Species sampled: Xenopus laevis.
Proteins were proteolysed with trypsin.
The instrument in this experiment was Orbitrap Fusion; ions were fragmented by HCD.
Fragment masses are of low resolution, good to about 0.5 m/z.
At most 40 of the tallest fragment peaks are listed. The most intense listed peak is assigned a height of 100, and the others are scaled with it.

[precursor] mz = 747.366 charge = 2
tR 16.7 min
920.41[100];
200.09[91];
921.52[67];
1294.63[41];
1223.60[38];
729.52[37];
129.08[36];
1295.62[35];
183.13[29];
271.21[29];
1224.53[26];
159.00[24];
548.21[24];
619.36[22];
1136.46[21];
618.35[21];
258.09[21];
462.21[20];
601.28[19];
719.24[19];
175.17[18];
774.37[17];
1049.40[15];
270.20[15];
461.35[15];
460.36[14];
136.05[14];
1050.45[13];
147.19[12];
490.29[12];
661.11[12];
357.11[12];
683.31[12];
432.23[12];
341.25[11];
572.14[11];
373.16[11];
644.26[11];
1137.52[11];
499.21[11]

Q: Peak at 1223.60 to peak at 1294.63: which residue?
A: For a gap of 71.03, the match is alanine (A), with residue mass 71.04.

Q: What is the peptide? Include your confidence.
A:
1) AQASSEPFQSSNIK 99%

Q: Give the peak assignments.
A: 147.19 y1, 461.35 y4, 548.21 y5, 920.41 y8, 1049.40 y9, 1136.46 y10, 1223.60 y11, 1294.63 y12, 200.09 b2, 271.21 b3, 129.08 y1-H2O, 357.11 y3-NH3, 183.13 b2-NH3, 341.25 b4-NH3, 921.52 y8 isotope, 1137.52 y10 isotope, 1224.53 y11 isotope, 1295.62 y12 isotope

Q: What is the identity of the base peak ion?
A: Peak m/z 920.41 -> y8: the last 8 residues (PFQSSNIK), charge 1+.

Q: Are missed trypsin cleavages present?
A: None present.

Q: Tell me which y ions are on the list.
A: y1, y4, y5, y8, y9, y10, y11 and y12.